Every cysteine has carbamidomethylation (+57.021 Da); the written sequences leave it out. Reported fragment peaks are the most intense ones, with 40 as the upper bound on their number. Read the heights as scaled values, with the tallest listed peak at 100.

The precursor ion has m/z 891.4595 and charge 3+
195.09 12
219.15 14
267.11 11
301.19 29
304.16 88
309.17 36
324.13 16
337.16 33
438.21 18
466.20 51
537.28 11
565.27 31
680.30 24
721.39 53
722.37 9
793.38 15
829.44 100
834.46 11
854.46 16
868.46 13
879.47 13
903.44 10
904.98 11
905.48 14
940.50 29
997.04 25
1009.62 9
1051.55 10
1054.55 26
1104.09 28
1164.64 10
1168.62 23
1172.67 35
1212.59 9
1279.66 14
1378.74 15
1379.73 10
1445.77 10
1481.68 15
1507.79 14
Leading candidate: AAGHEVDIATPGGVRPTVDPISLDER (confidence 90%)
PTMs: none | Molecular formula: C114H186N34O40 | Calculated mass: 2671.3566 Da | Share of listed intensity explained: 67% | Protein match: Type 1 glutamine amidotransferase domain-containing protein (OGH68_01865, A0ABY6I049) | Order taken from the database: A1-H4, P11-D19, P20-D24, E25-R26
Explained peaks: internal GH (195.09); internal HE (267.11); y2 (304.16); a4 (309.17); internal GHE (324.13); b4 (337.16); a5 (438.21); b5 (466.20); b6 (565.27); b7 (680.30); b8 (793.38); y7 (829.44); y16++ (854.46); y17++ (904.98); y17++ isotope (905.48); y18++ (940.50); y19++ (997.04); y20++ (1054.55); y21++ (1104.09); y22++ (1168.62); y12-H2O (1379.73)

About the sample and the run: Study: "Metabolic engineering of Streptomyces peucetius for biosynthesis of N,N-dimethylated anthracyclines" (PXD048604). The sample originates from Streptomyces peucetius subsp. caesius. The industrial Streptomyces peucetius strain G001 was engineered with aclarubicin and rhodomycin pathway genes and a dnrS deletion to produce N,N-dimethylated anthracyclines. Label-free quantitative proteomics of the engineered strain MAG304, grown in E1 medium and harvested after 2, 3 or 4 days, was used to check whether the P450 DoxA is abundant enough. Proteolysis: trypsin. The instrument was Q Exactive HF, and the fragmentation method was HCD.